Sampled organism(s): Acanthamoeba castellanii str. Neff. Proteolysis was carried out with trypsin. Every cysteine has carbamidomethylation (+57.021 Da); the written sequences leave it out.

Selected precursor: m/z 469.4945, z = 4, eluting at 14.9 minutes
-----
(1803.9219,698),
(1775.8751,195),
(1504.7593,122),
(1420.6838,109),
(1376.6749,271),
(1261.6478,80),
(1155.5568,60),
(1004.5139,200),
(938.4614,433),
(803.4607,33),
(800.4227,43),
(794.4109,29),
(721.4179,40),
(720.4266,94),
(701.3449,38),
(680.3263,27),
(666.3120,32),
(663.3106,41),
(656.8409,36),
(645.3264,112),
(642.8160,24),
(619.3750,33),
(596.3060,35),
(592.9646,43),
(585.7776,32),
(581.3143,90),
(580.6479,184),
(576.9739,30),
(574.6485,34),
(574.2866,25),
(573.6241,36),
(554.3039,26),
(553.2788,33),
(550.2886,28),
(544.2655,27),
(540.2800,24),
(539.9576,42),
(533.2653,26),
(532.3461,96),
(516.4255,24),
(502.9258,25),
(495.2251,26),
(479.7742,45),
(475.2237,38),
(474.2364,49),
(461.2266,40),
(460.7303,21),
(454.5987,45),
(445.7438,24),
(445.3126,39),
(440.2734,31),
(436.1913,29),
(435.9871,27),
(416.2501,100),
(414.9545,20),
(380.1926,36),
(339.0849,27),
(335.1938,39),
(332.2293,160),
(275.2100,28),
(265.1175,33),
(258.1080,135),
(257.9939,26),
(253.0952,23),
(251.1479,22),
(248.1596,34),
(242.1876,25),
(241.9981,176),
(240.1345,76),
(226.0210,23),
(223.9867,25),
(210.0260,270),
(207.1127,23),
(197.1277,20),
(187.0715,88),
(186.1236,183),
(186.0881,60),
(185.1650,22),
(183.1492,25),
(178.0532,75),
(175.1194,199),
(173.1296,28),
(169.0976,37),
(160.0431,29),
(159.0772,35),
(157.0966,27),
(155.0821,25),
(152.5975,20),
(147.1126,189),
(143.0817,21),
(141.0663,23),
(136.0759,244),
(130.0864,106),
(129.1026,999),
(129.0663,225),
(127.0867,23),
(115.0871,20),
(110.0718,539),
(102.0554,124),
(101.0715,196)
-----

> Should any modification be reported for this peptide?
Reportable modification: yes; oxidation on M11.

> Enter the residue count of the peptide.
18 amino acid residues.

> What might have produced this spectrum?
AGELKDSAVHM(ox)TSSLGKK
ID confidence: 99%
Not ruled out: n/a

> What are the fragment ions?
101.07  a2
102.06  E immonium
110.07  H immonium
129.07  b2
129.10  y1-H2O
130.09  y1-NH3
147.11  y1
258.11  b3
275.21  y2
332.23  y3
445.31  y4
532.35  y5
539.96  y15+++
596.31  b6-H2O
619.38  y6
663.31  b13-H2O++
680.33  y13-NH3++
701.34  b7
720.43  y7
800.42  y15-H2O++
803.46  y8-CH4SO
1004.51  y9
1155.56  b11
1261.65  y12
1376.67  y13
1504.76  y14
1803.92  y17

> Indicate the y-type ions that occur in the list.
y1, y2, y3, y4, y5, y6, y7, y9, y12, y13, y14, y15 and y17.

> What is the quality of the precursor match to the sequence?
Referenced to the computed m/z of 469.4965, the error is -4.2 ppm.